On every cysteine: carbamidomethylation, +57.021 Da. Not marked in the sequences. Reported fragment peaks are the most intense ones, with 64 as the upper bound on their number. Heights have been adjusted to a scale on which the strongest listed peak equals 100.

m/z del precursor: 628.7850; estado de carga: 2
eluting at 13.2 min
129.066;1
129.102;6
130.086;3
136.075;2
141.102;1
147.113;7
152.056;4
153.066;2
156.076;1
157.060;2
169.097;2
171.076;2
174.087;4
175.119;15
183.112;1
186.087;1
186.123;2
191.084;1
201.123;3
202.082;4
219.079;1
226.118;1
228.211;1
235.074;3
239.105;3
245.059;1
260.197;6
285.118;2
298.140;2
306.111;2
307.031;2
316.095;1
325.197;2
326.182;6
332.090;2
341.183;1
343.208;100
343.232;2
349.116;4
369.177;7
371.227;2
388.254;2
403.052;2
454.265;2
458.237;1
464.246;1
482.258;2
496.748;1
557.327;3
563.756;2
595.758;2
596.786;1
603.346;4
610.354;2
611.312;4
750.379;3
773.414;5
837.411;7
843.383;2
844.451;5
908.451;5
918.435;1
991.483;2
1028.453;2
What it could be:
1. NSM[Oxidation]ASM[Oxidation]SQQLK | 99%
Theoretical neutral mass: 1255.5537 Da
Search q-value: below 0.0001
Protein match: Inhibitor of nuclear factor kappa-B kinase subunit beta (IKBKB, O14920)
Protein positions: 470-480
Organism: Homo sapiens
Precursor neutral mass: 1255.555 Da
Order taken from the database: N1-S2, S7-Q8
Annotated peaks:
129.066;1 = n/a
129.102;6 = y1-H2O+
130.086;3 = y1-NH3+
136.075;2 = n/a
141.102;1 = n/a
147.113;7 = y1+
152.056;4 = n/a
153.066;2 = n/a
156.076;1 = n/a
157.060;2 = n/a
169.097;2 = n/a
171.076;2 = n/a
174.087;4 = a2+
175.119;15 = n/a
183.112;1 = n/a
186.087;1 = n/a
186.123;2 = n/a
191.084;1 = n/a
201.123;3 = n/a
202.082;4 = b2+
219.079;1 = n/a
226.118;1 = n/a
228.211;1 = n/a
235.074;3 = n/a
239.105;3 = n/a
245.059;1 = n/a
260.197;6 = y2+
285.118;2 = b3-CH4SO+
298.140;2 = n/a
306.111;2 = n/a
307.031;2 = n/a
316.095;1 = n/a
325.197;2 = n/a
326.182;6 = n/a
332.090;2 = b3-NH3+
341.183;1 = n/a
343.208;100 = n/a
343.232;2 = n/a
349.116;4 = b3+
369.177;7 = n/a
371.227;2 = y3-NH3+
388.254;2 = y3+
403.052;2 = n/a
454.265;2 = n/a
458.237;1 = n/a
464.246;1 = n/a
482.258;2 = n/a
496.748;1 = n/a
557.327;3 = n/a
563.756;2 = n/a
595.758;2 = n/a
596.786;1 = precursor-CH4SO++
603.346;4 = y5+
610.354;2 = n/a
611.312;4 = n/a
750.379;3 = y6+
773.414;5 = y7-CH4SO+
837.411;7 = y7+
843.383;2 = n/a
844.451;5 = y8-CH4SO+
908.451;5 = y8+
918.435;1 = n/a
991.483;2 = y9-CH4SO+
1028.453;2 = n/a

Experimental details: The sample under study is from Homo sapiens. Sample details: strain: MOLM-14; material: cells; genotype: NRAS G12C; extract: multiplexed kinase inhibitor bead enrichment. Proteolysis: trypsin. Instrument used: Q Exactive HF. Fragmentation used: HCD.